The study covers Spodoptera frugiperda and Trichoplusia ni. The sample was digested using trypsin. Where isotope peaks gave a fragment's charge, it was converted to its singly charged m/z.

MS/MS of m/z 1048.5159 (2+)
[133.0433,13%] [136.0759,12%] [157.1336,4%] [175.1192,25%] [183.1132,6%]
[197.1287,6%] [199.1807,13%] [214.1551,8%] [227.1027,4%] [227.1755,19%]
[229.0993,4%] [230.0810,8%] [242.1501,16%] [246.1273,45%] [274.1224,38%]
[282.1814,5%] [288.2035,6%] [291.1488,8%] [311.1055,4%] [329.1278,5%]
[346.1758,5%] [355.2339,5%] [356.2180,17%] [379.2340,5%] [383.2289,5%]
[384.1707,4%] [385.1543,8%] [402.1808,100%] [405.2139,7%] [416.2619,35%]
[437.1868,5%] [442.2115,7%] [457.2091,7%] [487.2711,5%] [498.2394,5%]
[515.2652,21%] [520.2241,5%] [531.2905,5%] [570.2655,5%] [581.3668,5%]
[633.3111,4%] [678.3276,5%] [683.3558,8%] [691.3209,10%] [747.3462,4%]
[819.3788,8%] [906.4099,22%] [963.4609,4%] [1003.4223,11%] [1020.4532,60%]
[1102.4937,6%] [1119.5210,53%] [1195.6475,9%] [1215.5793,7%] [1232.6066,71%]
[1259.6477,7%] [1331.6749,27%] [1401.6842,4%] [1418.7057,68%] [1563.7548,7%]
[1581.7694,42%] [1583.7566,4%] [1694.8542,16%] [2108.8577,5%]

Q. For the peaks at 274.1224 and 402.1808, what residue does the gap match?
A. Taking the difference yields 128.0584, in agreement with glutamine (Q), residue mass 128.0586.

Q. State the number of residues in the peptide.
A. Peptide length = 17 residues.

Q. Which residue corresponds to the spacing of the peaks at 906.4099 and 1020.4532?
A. The gap amounts to 114.0433; the matching residue is asparagine (N) at residue mass 114.0429.

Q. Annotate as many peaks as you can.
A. 133.0433 is a1+; 136.0759 is imm. Y; 175.1192 is y1+; 214.1551 is int. LQ-CO; 242.1501 is int. LQ; 246.1273 is a2+; 274.1224 is b2+; 288.2035 is y2+; 355.2339 is int. LQL; 384.1707 is b3-H2O+; 385.1543 is b3-NH3+; 402.1808 is b3+; 405.2139 is int. QLY; 416.2619 is y3+; 487.2711 is a4+; 498.2394 is b4-NH3+; 515.2652 is b4+; 531.2905 is y4+; 678.3276 is b5+; 691.3209 is y5+; 747.3462 is b6-H2O+; 819.3788 is y6+; 906.4099 is y7+; 1003.4223 is y8-NH3+; 1020.4532 is y8+; 1102.4937 is y9-NH3+; 1119.5210 is y9+; 1215.5793 is y10-NH3+; 1232.6066 is y10+; 1259.6477 is b11-H2O+; 1331.6749 is y11+; 1401.6842 is y12-NH3+; 1418.7057 is y12+; 1563.7548 is y13-H2O+; 1581.7694 is y13+; 1694.8542 is y14+

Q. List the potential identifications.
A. C[+57.0215]LQLYSVLVNSQC[+57.0215]DQIR
ID confidence: secure, 99%
Not ruled out: none

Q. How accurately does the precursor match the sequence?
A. We calculate m/z 1048.5168, so the error is -0.9 ppm.

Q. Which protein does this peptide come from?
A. Uncharacterized protein LOC126910637 (LOC126910637, A0A9R0ETR6, Spodoptera frugiperda), residues 448 to 464; the same sequence is also encoded elsewhere (other genes: 1).